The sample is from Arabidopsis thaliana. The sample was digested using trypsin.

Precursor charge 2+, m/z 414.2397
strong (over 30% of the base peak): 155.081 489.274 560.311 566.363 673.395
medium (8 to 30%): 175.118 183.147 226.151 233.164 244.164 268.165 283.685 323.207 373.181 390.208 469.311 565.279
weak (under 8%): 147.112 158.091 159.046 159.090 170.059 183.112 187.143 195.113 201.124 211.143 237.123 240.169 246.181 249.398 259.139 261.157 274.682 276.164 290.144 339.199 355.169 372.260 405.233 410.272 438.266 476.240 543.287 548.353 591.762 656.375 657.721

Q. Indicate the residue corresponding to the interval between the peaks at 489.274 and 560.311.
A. Between the peaks lies a gap of 71.037, matching alanine (A), for which the residue mass is 71.037.

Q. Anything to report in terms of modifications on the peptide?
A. The answer is no.

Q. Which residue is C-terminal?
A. It is arginine (R).

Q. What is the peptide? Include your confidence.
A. GPLAVNTR
Certainty: confident, 99%

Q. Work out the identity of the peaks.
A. y1 +R 175.118, y2 +T 276.164, y3 +N 390.208, y4 +V 489.274, y5 +A 560.311, y6 +L 673.395, b2 +GP 155.081, b3 +L 268.165, b4 +A 339.199, b5 +V 438.266, y1-NH3 158.091, y2-NH3 259.139, y3-NH3 373.181, y5-NH3 543.287, y6-NH3 656.375, a3 240.169, a5 410.272, prec-H2O^2 405.233, int(PL-CO) 183.147, int(PL) 211.143